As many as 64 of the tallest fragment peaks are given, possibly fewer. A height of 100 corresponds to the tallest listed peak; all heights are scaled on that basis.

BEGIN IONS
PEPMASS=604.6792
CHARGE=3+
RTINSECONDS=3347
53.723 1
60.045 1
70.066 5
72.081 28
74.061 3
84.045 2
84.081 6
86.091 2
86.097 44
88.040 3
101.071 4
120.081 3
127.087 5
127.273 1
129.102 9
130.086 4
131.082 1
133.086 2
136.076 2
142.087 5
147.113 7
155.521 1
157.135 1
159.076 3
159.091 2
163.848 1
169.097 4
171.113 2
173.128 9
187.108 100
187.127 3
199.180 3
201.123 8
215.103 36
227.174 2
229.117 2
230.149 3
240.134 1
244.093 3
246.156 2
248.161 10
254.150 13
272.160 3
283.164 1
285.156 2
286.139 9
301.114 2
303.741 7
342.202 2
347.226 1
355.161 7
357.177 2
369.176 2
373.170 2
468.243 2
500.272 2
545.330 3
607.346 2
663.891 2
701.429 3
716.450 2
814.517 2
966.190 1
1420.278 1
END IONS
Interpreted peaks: imm. S (60.05) | imm. P (70.07) | imm. V (72.08) | y1++ (74.06) | imm. Q-NH3 (84.05) | imm. K-NH3 (84.08) | imm. L/I (86.10) | a1 (88.04) | imm. Q (101.07) | y1-H2O (129.10) | y1-NH3 (130.09) | int. AS-CO (131.08) | y1 (147.11) | int. AS (159.08) | int. VA (171.11) | int. SL-CO (173.13) | a2 (187.11) | int. LL-CO (199.18) | int. SL (201.12) | b2 (215.10) | int. LL (227.17) | int. LD (229.12) | y2-H2O (230.15) | int. DQ (244.09) | y2 (248.16) | int. ASL-H2O (254.15) | int. ASL (272.16) | int. QGV (285.16) | b3 (286.14) | int. DQG (301.11) | int. LLD (342.20) | y3 (347.23) | b4-H2O (355.16) | int. LDQ (357.18) | b4 (373.17) | b5-H2O (468.24) | y5 (545.33) | y11++ (607.35) | y12++ (663.89) | y6 (701.43) | y7 (814.52)
Proposed sequence: DVASLLDQGVIRPTVTK (confidence 99%)
Chemical formula: C79H138N22O26 | Mass error: +0.3 ppm | Share of listed intensity explained: 87% | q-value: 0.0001 | Neutral mass: 1811.016 Da

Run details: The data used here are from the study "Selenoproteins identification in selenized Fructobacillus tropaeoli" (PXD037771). Sample species: Fructobacillus tropaeoli. Recorded for this sample: strain: CRL 2034; material: cell-free extract; medium: MRSf; time: 24 h growth; extract: size-exclusion chromatography selenium peak fraction, trypsin digest. Digestion was done with trypsin. Instrument: Q Exactive HF, HCD.